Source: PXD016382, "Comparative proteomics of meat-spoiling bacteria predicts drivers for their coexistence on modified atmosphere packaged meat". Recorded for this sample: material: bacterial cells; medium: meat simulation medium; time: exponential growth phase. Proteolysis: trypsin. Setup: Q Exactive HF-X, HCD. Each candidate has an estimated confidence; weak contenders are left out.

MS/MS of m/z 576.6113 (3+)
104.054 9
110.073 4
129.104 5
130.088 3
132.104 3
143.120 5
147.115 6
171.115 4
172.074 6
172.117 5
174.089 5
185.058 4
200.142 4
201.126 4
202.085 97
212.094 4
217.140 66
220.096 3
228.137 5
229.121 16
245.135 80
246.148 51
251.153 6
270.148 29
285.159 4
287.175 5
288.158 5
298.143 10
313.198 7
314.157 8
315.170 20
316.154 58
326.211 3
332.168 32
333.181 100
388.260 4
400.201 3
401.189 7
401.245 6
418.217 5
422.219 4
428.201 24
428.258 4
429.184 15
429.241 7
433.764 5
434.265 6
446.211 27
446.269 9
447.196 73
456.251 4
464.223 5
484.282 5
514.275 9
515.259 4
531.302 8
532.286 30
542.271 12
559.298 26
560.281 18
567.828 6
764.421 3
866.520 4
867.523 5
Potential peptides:
#1 VAGETYFMNQHGFAR, probability 60%
Precursor neutral mass: 1726.812 Da
Peak annotations:
171.12	b(2) +VA
228.14	b(3) +G
143.12	a(2)
200.14	a(3)
104.05	imm M
110.07	imm H